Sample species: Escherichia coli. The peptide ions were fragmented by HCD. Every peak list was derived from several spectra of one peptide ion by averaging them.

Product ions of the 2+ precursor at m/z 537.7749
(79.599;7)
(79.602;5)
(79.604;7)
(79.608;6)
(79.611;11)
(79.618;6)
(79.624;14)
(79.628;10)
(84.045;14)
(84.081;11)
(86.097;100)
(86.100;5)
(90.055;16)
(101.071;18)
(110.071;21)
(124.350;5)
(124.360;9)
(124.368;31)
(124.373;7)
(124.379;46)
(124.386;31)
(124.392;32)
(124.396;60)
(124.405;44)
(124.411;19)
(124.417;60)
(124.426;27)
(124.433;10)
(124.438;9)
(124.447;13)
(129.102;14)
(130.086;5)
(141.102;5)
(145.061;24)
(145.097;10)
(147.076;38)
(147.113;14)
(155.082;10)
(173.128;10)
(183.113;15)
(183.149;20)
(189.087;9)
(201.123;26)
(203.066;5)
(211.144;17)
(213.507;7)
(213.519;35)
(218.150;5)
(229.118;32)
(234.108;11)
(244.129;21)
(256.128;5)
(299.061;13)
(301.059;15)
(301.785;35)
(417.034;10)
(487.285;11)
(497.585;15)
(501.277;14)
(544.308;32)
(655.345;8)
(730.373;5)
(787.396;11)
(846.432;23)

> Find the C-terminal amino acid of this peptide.
K (lysine).

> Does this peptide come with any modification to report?
No, none.

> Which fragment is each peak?
147.113: y1 +K, 218.150: y2 +A, 487.285: y5 +PTA, 544.308: y6 +G, 846.432: y9 +SSQ, 229.118: b2 +LD, 129.102: y1-H2O, 130.086: y1-NH3, 655.345: y7-NH3, 201.123: a2, 244.129: internal TAA, 256.128: internal GPT, 84.045: imm(Q-NH3), 84.081: imm(K-NH3), 86.097: imm(L/I), 101.071: imm(Q)

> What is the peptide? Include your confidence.
  LDSSQGPTAAK (0.99)

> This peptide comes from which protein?
Leucine-specific-binding protein (livK, P04816), residues 143 to 153.

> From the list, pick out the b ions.
b2.

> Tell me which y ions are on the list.
y1, y2, y5, y6 and y9.